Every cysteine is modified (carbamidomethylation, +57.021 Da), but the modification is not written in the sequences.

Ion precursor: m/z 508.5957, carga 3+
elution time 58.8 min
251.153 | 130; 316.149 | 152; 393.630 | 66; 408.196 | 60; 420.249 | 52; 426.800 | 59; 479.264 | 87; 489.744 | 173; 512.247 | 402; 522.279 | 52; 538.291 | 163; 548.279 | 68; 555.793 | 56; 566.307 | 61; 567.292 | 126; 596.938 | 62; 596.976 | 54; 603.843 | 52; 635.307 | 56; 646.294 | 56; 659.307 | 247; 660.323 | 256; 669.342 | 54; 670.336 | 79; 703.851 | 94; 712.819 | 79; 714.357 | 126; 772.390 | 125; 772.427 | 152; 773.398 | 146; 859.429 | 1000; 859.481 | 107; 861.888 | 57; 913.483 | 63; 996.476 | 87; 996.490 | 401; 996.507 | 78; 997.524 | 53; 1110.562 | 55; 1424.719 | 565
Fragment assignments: int SDI 316.149, y8-H2O++ 489.744, y4 512.247, y5 659.307, y11++ 669.342, y12-H2O++ 703.851, y6 772.390, y7 859.429, y8 996.490, y12 1424.719
Leading candidate: VSDILHSIFSSYR
Match confidence: 99%
PTMs: none
Molecular formula: C69H106N18O21
Mass error: -8.3 ppm
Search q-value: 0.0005
Neutral mass: 1522.765 Da

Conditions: Digestion was done with trypsin. The mass spectrometer used for acquisition was timsTOF Pro.